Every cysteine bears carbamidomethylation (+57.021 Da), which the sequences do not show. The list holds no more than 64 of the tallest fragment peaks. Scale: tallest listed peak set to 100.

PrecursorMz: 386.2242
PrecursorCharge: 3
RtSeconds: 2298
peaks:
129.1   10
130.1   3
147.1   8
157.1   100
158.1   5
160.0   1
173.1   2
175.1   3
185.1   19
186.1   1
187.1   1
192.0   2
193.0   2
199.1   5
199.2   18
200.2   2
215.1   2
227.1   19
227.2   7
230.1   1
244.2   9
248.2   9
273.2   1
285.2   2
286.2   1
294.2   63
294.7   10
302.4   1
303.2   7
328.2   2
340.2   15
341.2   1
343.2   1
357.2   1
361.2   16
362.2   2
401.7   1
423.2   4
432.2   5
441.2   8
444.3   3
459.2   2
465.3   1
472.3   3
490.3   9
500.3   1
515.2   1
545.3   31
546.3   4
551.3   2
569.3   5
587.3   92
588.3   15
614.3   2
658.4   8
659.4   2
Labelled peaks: y_1-H2O = 129.1 | y_1 = 147.1 | b_3²⁺ = 157.1 | y_2 = 294.2 | y_4²⁺ = 294.7 | b_7²⁺ = 432.2 | b_5 = 569.3
Putative IDs:
- QLAKKM[Oxidation]FFK - 0.80
- VKGDVDVTVPK - 0.10
Another sequence also explains some of the peaks.
Neutral mass: 1155.651 Da

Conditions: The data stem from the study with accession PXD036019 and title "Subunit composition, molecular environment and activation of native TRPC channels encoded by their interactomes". The study's record names Mus musculus and Rattus norvegicus. Sample conditions: material: brain plasma membrane-enriched fraction; genotype: TRPC1 knockout; treatment: affinity purification with anti-TRPC1 antibodies (1A+1B); extract: solubilised in ComplexioLyte CL-91. Digestion protease: trypsin. MS2 resolution: low (0.5 m/z tolerance).